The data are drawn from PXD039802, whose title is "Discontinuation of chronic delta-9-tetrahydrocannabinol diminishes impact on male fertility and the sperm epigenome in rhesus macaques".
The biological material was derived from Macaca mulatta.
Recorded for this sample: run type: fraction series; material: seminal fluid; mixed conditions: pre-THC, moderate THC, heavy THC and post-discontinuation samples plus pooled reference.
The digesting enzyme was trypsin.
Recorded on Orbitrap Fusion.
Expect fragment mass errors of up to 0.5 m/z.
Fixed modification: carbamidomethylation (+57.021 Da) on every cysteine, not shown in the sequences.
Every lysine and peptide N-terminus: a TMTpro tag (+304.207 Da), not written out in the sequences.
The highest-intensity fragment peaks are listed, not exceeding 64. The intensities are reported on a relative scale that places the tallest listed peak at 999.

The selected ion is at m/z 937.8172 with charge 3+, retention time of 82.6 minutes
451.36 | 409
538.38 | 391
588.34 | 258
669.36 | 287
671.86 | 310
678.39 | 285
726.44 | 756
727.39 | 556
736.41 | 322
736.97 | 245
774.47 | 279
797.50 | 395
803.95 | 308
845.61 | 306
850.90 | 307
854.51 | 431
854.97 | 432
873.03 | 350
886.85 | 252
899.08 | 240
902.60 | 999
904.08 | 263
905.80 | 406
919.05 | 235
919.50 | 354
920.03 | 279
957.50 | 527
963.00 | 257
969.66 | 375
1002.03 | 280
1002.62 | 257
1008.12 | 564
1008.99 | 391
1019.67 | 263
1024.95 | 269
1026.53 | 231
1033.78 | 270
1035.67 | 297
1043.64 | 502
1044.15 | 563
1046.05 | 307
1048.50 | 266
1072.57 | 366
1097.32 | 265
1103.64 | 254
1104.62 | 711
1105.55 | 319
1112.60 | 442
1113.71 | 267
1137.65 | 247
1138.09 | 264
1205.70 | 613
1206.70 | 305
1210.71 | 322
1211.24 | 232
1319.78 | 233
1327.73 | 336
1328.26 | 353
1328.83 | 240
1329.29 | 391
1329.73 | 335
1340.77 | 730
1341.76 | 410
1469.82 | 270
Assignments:
- y1 +K, 451.36
- y2 +S, 538.38
- y3 +M, 669.36
- y4 +G, 726.44
- y5 +A, 797.50
- y6 +C, 957.50
- y7 +F, 1104.62
- y8 +T, 1205.70
- y9++ +H, 671.86
- y10++ +E, 736.41
- y12++ +LN(+0.98), 850.90
- y15++ +QPI, 1019.67
- y19++, 1210.71
- b3 +SPV, 588.34
- b5 +GE, 774.47
- b6 +Q, 902.60
- b10, 1340.77
- b11 +E, 1469.82
- b12++ +H, 803.95
- b13++ +T, 854.51
- b15++ +FC, 1008.12
- b16++ +A, 1043.64
- b18++ +GM, 1137.65
- y17-H2O++, 1103.64
- b14-H2O++, 919.05
- y17++ or b8, 1112.60
- y7 iso1, 1105.55
- y8 iso1, 1206.70
- b10 iso1, 1341.76
Proposed peptide: SPVGEQPILN(+0.98)EHTFCAGMSK (prob. 90%)
PTMs: deamidation on N10
Precursor error: +2.5 ppm
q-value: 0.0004
Stretches of unproven order: P2-V3, G4-E5, P7-I8, L9-N10